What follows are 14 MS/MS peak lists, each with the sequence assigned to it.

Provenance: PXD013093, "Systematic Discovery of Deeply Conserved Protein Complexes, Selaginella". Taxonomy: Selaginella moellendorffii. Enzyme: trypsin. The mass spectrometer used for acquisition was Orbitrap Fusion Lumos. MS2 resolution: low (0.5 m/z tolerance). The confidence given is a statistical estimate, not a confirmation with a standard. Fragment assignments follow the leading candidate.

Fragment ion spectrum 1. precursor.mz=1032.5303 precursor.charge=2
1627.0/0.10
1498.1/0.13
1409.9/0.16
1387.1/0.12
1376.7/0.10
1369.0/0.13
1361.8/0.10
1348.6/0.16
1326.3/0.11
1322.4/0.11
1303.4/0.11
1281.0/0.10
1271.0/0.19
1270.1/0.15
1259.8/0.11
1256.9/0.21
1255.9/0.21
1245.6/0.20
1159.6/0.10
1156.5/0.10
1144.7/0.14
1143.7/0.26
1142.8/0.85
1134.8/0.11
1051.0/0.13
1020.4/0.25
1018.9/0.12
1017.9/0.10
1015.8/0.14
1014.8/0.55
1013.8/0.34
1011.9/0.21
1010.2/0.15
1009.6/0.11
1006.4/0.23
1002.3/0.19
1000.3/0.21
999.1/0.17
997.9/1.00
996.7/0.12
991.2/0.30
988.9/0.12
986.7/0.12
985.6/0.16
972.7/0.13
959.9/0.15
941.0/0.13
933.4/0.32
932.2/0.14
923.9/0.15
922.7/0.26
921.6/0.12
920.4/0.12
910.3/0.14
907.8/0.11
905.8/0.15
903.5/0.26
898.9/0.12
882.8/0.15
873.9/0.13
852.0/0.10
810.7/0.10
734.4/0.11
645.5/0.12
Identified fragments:
1142.8 y10
922.7 b9
1143.7 y10 13C
1255.9 y11
923.9 b9 13C
1369.0 y12
1134.8 b11
1627.0 y14
Suggested sequence: APIGVEEIIPDGTLSYFDK
Reliability: 0.90
Not ruled out: nothing close
PTMs: none

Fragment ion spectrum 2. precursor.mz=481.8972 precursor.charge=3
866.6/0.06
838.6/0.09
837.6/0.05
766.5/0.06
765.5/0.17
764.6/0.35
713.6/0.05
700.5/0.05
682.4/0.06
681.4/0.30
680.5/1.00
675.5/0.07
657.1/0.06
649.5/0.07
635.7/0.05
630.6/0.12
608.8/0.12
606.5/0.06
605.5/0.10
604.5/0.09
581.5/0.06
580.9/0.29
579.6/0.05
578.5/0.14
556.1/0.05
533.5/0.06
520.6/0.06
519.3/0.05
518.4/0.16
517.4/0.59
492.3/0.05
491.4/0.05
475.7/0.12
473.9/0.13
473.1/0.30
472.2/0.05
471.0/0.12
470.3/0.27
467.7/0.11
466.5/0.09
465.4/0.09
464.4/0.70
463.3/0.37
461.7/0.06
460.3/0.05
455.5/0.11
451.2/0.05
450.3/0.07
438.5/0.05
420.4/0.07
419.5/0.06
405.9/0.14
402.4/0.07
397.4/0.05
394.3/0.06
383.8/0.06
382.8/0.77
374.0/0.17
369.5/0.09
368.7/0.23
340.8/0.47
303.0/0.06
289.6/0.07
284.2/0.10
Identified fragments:
680.5 y5
382.8 b6²⁺
464.4 b7²⁺
517.4 y4
340.8 y5²⁺
463.3 b4-H2O
764.6 b6
681.4 y5 13C
374.0 b6-H2O²⁺
765.5 b6 13C
518.4 y4 13C
578.5 b5
455.5 b7-H2O²⁺
402.4 y3
394.3 b3
866.6 y6
635.7 b10²⁺
579.6 b5 13C
Suggested sequence: HQQSPWYDNLR
Reliability: 0.98
Not ruled out: nothing close
PTMs: none

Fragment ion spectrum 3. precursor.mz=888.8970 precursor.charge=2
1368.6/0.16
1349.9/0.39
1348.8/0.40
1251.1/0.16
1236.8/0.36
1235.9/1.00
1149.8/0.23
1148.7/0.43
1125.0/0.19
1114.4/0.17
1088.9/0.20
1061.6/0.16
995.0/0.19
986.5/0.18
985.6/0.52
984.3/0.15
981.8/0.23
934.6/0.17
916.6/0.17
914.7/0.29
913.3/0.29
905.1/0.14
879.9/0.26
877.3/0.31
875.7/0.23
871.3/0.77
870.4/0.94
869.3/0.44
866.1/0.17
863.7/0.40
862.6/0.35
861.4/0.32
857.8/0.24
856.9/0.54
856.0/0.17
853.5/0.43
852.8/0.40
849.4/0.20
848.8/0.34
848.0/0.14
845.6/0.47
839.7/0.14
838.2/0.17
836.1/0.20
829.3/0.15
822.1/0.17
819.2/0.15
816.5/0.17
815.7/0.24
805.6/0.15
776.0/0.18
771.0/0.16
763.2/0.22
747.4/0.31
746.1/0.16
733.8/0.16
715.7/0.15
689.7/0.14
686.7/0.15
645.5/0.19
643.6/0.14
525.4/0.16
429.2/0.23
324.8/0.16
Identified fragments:
1235.9 y10
985.6 y8
845.6 b9-H2O
1148.7 y9
863.7 b9
1348.8 y11
1349.9 y11 13C
1236.8 y10 13C
914.7 y7
1149.8 y9 13C
986.5 y8 13C
525.4 b6-NH3
Suggested sequence: AGQTALSYAM(ox)NDEFSR
Reliability: 0.90
Not ruled out: nothing close
PTMs: oxidation on M10

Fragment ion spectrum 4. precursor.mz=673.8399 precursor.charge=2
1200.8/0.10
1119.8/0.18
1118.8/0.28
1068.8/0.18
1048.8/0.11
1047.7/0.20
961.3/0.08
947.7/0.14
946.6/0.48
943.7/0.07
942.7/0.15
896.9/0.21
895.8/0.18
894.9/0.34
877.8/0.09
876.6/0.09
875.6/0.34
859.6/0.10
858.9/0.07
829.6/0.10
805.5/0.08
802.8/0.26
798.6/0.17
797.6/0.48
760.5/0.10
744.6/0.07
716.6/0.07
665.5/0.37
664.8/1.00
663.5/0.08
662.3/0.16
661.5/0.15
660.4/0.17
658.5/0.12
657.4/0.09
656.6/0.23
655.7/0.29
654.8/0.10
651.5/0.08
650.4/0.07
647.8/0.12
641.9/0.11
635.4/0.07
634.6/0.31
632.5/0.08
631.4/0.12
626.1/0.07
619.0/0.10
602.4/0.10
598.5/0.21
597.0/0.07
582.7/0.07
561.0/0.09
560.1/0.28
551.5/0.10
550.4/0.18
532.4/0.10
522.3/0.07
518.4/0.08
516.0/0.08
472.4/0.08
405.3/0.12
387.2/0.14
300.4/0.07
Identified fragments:
664.8 prec-H2O²⁺
946.6 y8
875.6 y7
1118.8 y10
560.1 y10²⁺
1047.7 y9
1119.8 y10 13C
942.7 b9
947.7 y8 13C
405.3 y3
631.4 y5
1048.8 y9 13C
760.5 y6
1200.8 b11
829.6 b8
876.6 y7 13C
518.4 y4
472.4 b5
716.6 b7
943.7 b9 13C
300.4 b3
Suggested sequence: LDATADELIEEK
Reliability: 0.99
Not ruled out: nothing close
PTMs: none

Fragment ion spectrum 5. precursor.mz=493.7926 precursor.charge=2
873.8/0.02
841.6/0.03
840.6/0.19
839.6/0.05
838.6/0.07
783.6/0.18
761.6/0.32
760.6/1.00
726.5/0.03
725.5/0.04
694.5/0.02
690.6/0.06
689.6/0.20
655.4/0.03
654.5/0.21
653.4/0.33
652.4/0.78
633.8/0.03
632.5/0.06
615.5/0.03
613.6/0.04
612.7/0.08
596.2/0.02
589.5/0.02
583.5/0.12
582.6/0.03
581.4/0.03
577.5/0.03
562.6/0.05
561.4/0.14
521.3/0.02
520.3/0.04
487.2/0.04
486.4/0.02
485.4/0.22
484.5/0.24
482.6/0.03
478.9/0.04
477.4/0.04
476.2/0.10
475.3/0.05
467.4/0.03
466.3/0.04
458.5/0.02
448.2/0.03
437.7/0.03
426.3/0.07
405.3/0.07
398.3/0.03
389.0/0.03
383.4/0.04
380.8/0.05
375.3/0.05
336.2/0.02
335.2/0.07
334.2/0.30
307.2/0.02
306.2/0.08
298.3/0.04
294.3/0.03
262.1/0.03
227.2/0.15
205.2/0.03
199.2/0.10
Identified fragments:
760.6 y7
761.6 y7 13C
689.6 y6
227.2 b2
561.4 y4
199.2 a2
426.3 b5
690.6 y6 13C
632.5 y5
562.6 y4 13C
375.3 y3
298.3 b3
725.5 b7
615.5 y5-NH3
Suggested sequence: LLAGAWLSR
Reliability: 0.99
Not ruled out: nothing close
PTMs: none

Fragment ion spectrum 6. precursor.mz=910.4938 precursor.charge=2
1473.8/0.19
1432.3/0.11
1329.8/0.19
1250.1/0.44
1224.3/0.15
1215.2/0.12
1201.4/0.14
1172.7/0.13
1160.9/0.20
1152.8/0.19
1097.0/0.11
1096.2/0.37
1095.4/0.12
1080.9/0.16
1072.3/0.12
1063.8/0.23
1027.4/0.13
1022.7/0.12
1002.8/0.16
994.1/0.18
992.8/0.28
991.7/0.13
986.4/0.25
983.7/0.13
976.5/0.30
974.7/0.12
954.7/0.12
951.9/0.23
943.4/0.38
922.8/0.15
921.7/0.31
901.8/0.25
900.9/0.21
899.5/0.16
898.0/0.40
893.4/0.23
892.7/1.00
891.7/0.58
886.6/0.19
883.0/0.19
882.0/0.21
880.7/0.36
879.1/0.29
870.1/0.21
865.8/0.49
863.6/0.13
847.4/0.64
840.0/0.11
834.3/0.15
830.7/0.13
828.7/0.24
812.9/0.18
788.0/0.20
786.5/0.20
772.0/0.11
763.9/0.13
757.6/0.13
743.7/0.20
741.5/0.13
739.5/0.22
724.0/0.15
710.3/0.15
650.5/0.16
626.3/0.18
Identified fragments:
921.7 y9
992.8 y10
901.8 prec-H2O²⁺
828.7 b9
1063.8 y11
739.5 b8-H2O
1152.8 b13-H2O
650.5 y6
922.8 y9 13C
757.6 b8
974.7 y10-H2O
Suggested sequence: GSDLLASLAAGTLFEGVAK
Reliability: 0.90
Not ruled out: nothing close
PTMs: none

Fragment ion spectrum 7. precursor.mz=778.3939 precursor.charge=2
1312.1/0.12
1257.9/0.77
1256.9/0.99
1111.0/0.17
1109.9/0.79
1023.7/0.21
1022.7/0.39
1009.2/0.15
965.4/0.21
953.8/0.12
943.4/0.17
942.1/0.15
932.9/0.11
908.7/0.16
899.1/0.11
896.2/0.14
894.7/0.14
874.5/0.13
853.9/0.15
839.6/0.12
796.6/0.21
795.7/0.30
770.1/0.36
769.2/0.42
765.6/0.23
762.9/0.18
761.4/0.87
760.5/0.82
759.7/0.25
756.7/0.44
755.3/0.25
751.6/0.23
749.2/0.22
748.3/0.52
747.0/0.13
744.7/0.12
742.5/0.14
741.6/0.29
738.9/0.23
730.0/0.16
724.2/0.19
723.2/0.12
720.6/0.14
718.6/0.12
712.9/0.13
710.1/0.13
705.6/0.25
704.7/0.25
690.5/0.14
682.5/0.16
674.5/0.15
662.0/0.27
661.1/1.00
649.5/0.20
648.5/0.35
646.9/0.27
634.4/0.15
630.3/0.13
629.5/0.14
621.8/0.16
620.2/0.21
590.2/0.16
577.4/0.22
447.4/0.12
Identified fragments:
1256.9 y12
761.4 b7
1109.9 y11
1257.9 y12 13C
769.2 prec-H2O²⁺
1022.7 y10
648.5 y6 or b6
795.7 y7
577.4 y5
1023.7 y10 13C
1111.0 y11 13C
908.7 y8 or b8
447.4 b3
Suggested sequence: WLFSGGLFATDDVK
Reliability: 0.99
Not ruled out: nothing close
PTMs: none

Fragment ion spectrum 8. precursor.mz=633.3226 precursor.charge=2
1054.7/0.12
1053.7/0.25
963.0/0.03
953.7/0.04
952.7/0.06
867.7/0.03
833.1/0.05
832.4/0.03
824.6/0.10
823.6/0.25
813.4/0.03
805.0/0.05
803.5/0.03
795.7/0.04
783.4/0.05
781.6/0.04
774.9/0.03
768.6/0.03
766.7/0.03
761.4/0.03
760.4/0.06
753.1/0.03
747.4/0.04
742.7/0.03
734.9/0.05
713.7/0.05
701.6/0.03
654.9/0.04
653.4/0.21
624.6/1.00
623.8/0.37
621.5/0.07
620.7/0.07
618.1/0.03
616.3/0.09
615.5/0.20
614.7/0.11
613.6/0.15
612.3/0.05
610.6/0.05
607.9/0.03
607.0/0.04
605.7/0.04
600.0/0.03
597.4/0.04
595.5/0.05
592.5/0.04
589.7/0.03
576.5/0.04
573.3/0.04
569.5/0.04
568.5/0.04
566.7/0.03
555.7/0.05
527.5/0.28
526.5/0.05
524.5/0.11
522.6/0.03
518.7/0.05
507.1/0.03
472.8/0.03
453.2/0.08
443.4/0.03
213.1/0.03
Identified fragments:
624.6 prec-H2O²⁺
527.5 y9²⁺
823.6 y7
1053.7 y9
653.4 y5
613.6 b6
1054.7 y9 13C
524.5 y4
824.6 y7 13C
952.7 y8
595.5 b6-H2O
795.7 b8-H2O
953.7 y8 13C
766.7 y6
443.4 b4
742.7 b7
Suggested sequence: VLTEGIEAYDR
Reliability: 0.99
Not ruled out: nothing close
PTMs: none

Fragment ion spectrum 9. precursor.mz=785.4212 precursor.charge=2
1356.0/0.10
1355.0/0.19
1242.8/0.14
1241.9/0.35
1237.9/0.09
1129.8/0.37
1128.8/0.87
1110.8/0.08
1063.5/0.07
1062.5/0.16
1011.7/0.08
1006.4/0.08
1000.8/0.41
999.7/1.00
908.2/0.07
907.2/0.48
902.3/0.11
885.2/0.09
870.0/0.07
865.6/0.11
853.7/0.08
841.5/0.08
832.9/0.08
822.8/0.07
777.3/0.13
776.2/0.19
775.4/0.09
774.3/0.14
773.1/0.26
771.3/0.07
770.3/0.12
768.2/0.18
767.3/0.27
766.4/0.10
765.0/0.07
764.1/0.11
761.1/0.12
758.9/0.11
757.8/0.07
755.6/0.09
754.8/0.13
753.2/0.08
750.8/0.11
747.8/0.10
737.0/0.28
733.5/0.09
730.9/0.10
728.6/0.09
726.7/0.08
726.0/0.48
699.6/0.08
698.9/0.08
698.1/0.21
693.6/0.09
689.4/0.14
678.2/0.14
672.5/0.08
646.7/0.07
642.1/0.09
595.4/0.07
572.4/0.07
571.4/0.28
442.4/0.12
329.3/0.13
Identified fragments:
999.7 y9
1128.8 y10
1000.8 y9 13C
1129.8 y10 13C
1241.9 y11
571.4 b5
1355.0 y12
678.2 y12²⁺
1242.8 y11 13C
329.3 b3
442.4 b4
1356.0 y12 13C
1237.9 b11
672.5 y6
1011.7 b9
572.4 b5 13C
Suggested sequence: SQLIEPDDIIIDAK
Reliability: 0.99
Not ruled out: nothing close
PTMs: none

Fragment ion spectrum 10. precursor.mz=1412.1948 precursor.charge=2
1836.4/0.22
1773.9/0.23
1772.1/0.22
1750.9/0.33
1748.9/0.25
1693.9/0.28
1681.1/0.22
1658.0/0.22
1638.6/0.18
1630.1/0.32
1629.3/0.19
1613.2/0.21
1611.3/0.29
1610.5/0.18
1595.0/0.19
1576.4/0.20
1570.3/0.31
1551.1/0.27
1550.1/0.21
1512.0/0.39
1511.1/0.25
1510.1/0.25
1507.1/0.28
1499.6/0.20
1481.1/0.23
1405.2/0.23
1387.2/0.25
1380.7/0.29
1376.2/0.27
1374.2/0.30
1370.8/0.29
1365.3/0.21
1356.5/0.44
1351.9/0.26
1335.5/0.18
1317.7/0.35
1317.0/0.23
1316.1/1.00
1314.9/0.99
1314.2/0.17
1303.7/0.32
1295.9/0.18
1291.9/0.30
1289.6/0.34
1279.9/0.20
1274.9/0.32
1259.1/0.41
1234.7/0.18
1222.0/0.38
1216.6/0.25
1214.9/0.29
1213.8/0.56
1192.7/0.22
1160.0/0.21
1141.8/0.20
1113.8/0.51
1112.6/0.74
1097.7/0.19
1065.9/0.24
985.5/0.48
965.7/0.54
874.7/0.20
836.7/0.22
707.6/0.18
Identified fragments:
1316.1 y10 13C
1314.9 y10
1112.6 y8
1213.8 y9
965.7 y7
1214.9 y9 13C
1693.9 b16-H2O
1192.7 y19²⁺
836.7 y6
707.6 y5
Suggested sequence: VVIAGLSNDYSQYVTTFEEYQIQR
Reliability: 0.90
Not ruled out: nothing close
PTMs: none

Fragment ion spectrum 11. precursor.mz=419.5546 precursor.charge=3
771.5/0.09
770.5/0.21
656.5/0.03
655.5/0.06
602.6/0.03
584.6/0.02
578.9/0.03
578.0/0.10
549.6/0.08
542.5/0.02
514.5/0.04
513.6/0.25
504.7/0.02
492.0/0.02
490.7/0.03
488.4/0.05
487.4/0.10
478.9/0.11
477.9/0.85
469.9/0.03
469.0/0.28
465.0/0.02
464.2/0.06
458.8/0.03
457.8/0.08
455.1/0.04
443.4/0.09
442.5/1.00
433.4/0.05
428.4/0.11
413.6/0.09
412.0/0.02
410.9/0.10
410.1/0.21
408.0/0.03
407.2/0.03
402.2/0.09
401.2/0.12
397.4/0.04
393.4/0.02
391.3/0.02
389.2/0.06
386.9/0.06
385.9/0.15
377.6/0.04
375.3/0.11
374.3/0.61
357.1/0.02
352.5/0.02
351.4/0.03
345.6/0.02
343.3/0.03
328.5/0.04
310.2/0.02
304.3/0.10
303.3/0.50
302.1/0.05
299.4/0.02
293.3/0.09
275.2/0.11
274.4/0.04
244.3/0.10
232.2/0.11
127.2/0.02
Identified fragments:
442.5 b8²⁺
477.9 b9²⁺
374.3 y4
303.3 y3
469.0 b9-H2O²⁺
513.6 b10²⁺
770.5 b7
385.9 b7²⁺
232.2 y2
375.3 y4 13C
244.3 y5²⁺
487.4 y5
413.6 prec-H2O³⁺
771.5 b7 13C
457.8 y10²⁺
343.3 b2
Suggested sequence: WRPSGADLAAGR
Reliability: 0.99
Not ruled out: nothing close
PTMs: none

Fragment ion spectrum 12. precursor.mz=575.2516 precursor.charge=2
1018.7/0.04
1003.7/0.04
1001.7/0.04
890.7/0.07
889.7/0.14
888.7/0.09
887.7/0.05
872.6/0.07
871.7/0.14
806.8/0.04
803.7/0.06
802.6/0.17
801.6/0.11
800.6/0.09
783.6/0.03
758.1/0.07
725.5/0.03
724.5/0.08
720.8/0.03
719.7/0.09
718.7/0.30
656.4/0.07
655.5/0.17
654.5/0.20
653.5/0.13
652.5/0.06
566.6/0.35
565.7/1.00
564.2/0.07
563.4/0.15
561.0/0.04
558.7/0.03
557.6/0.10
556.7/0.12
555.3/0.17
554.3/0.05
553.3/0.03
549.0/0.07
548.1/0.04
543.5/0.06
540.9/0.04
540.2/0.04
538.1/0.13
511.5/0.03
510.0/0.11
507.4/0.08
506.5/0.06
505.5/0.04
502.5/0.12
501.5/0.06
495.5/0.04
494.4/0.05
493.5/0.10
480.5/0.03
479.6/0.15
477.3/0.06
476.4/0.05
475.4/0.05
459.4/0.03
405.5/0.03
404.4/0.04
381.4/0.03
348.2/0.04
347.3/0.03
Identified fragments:
555.3 b4
871.7 y7
510.0 y8²⁺
724.5 y6
872.6 y7 13C
652.5 b5-H2O
1018.7 y8
1003.7 b8
725.5 y6 13C
381.4 y3
Suggested sequence: MFM(ox)EDVSFK
Reliability: 0.85
Not ruled out: nothing close
PTMs: oxidation on M3

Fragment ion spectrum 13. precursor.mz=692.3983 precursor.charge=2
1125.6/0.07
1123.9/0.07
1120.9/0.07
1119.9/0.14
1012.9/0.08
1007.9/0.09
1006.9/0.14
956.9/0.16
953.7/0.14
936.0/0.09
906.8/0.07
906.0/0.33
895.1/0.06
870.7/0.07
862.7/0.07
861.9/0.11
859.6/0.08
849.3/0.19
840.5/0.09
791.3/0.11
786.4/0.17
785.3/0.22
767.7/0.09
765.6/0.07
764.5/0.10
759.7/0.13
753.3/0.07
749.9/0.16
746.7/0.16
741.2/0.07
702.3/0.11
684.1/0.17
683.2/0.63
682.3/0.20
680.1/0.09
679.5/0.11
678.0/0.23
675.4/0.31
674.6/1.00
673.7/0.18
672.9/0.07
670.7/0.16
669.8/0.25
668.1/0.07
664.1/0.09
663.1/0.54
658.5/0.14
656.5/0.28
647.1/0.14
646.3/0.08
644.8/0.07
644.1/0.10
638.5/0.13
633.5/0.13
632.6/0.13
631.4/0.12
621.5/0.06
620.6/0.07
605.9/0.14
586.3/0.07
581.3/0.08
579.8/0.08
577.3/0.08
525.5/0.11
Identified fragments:
683.2 prec-H2O²⁺
746.7 y7
1006.9 y9
953.7 b8
1119.9 y10
638.5 b5
525.5 b4
840.5 b7
1007.9 y9 13C
859.6 y8
1123.9 b10
620.6 b5-H2O
1120.9 y10 13C
Suggested sequence: TYLFLTTLGINK
Reliability: 0.98
Not ruled out: nothing close
PTMs: none

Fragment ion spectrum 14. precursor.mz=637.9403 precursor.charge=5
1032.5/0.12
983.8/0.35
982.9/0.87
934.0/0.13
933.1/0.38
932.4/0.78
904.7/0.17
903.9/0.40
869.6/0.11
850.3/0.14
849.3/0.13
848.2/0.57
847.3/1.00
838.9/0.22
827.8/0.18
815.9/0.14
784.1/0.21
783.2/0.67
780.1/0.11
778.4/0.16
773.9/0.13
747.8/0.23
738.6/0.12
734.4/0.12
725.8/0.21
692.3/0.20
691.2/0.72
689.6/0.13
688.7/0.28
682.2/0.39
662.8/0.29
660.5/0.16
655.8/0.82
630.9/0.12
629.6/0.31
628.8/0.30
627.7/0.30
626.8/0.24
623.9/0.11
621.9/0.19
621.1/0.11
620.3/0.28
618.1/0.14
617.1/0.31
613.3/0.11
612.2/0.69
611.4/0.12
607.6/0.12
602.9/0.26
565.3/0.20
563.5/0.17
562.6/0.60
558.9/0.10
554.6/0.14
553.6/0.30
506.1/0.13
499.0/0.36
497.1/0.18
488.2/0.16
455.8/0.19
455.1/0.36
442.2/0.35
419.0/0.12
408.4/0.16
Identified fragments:
847.3 y15²⁺
982.9 y18²⁺
932.4 y17²⁺
691.2 b14²⁺
562.6 b11²⁺
903.9 y16²⁺
499.0 b15³⁺
419.0 b8²⁺
Suggested sequence: KSHAEGLLSSLVTGLQDFQTVTDKESVAPK
Reliability: 0.90
Not ruled out: nothing close
PTMs: none